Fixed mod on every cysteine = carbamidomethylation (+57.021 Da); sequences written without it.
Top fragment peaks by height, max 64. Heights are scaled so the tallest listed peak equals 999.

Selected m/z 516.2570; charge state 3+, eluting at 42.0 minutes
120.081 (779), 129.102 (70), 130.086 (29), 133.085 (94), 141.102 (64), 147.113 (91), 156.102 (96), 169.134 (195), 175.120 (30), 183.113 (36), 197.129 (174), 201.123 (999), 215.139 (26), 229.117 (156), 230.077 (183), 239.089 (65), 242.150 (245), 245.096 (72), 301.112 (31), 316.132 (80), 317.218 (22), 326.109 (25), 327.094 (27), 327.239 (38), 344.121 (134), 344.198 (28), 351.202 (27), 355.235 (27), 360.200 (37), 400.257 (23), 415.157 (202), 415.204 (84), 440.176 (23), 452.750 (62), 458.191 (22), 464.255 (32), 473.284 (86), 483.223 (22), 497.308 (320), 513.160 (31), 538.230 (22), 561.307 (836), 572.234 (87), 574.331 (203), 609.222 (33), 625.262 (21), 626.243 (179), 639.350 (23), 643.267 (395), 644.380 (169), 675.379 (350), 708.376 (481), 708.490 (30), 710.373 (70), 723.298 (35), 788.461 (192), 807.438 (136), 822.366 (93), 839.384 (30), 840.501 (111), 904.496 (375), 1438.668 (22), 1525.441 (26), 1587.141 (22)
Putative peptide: DINDNAPVFPM[Oxidation]AVK
Certainty: 0.99
Elemental formula: C68H107N17O22S
Calculated mass: 1545.7497 Da
Error: -0.4 ppm
Matched intensity: 76%
Protein: Protocadherin alpha-3 (PCDHA3, Q9Y5H8)
Organism: Homo sapiens
Precursor neutral mass: 1545.749 Da
Residues the ladder does not order: D1-I2, N3-D4, A12-V13
Fragment ions: Imm-F at 120.081, y1-H2O at 129.102, y1-NH3 at 130.086, y1 at 147.113, int. PV-CO at 169.134, int. PV at 197.129, a2 at 201.123, b2 at 229.117, int. ND at 230.077, int. PM[Oxidation] at 245.096, int. DNA at 301.112, int. PM[Oxidation]A at 316.132, y3 at 317.218, int. NDN at 344.121, int. PVF at 344.198, y4-CH4SO at 400.257, int. NDNA at 415.157, b4-H2O at 440.176, y8²⁺ at 452.750, b4 at 458.191, y4 at 464.255, y5-CH4SO at 497.308, y5 at 561.307, b5 at 572.234, b6-H2O at 625.262, b6-NH3 at 626.243, b6 at 643.267, y6-CH4SO at 644.380, y6 at 708.376, b7-NH3 at 723.298, y7 at 807.438, b8-NH3 at 822.366, b8 at 839.384, y8-CH4SO at 840.501, y8 at 904.496

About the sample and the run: The sample originates from Homo sapiens. Enzyme used for proteolysis: trypsin. Frag. method: HCD.